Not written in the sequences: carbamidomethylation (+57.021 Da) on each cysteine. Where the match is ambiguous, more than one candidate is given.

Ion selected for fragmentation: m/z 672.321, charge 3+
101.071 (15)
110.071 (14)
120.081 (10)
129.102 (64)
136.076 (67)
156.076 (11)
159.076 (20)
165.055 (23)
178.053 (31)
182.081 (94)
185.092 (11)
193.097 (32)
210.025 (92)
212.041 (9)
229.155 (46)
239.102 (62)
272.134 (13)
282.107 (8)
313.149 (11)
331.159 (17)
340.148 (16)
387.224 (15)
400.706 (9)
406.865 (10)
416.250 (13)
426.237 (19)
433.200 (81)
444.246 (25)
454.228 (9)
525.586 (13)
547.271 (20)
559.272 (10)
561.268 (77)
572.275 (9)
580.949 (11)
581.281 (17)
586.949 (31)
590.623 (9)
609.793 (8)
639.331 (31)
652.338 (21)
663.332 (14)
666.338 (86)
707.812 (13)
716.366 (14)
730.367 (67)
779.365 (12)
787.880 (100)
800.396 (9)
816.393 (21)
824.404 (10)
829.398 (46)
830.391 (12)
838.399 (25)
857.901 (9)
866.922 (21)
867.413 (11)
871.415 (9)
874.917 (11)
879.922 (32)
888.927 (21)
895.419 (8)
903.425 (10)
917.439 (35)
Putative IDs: {"RDKERDASYPLQDTTGY": "99%"}
Monoisotopic mass: 2013.9392 Da; Bonds covered: 10 of 16; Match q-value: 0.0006; Protein: IQ motif and SEC7 domain-containing protein 2 (IQSEC2, Q5JU85); Neutral mass: 2013.941 Da; Residues the ladder does not order: R1-D2, K3-D6, A7-Y9
Ion assignments:
imm. Q	101.071
imm. Y	136.076
int AS	159.076
y1	182.081
y2	239.102
b2	272.134
y3	340.148
b6^2	400.706
int PLQD	454.228
b9^2	561.268
b10^2	609.793
b11^2	666.338
b12^2	730.367
b13^2	787.880
b6	800.396
b14-H2O^2	829.398
b14^2	838.399
b15-H2O^2	879.922
b15^2	888.927
b16^2	917.439

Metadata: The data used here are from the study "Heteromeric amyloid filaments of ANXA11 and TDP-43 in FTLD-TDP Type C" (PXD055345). The biological material was derived from Homo sapiens. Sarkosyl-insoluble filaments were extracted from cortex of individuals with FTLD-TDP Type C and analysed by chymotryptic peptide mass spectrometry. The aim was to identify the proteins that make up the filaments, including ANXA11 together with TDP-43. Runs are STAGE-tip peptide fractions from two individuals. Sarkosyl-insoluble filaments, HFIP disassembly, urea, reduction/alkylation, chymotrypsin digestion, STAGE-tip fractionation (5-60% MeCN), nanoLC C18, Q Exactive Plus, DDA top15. Conditions of this sample: material: prefrontal cortex, sarkosyl-insoluble filament extract; clinical group: FTLD-TDP type C; extract: sarkosyl-insoluble, chymotrypsin digest; fraction: 2. Protease: chymotrypsin. MS instrument: Q Exactive Plus | fragmentation: HCD.